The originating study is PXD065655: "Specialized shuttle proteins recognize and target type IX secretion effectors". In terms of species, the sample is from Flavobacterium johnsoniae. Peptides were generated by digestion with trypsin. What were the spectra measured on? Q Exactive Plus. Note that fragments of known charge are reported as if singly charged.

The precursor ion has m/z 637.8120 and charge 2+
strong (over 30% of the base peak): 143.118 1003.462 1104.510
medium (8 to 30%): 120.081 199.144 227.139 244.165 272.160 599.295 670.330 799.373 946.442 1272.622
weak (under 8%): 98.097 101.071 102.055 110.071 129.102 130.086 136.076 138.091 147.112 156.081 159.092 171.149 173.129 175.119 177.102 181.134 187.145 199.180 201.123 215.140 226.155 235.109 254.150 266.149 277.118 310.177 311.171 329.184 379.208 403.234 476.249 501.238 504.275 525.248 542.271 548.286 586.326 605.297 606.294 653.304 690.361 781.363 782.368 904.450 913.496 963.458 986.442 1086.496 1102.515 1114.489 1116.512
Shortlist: {"(cam)-ITGFEAGYGFR": "80%"}
Observed mass: 1273.609 Da
Labelled peaks:
  102.055 imm E
  120.081 imm F
  136.076 imm Y
  143.118 a1
  175.119 y1
  244.165 a2
  254.150 b2-H2O
  272.160 b2
  277.118 FE internal
  311.171 b3-H2O
  329.184 b3
  379.208 y3
  476.249 b4
  525.248 y4-NH3
  542.271 y4
  599.295 y5
  605.297 b5
  653.304 y6-NH3
  670.330 y6
  781.363 y7-H2O
  799.373 y7
  946.442 y8
  986.442 y9-NH3
  1003.462 y9
  1086.496 y10-H2O
  1104.510 y10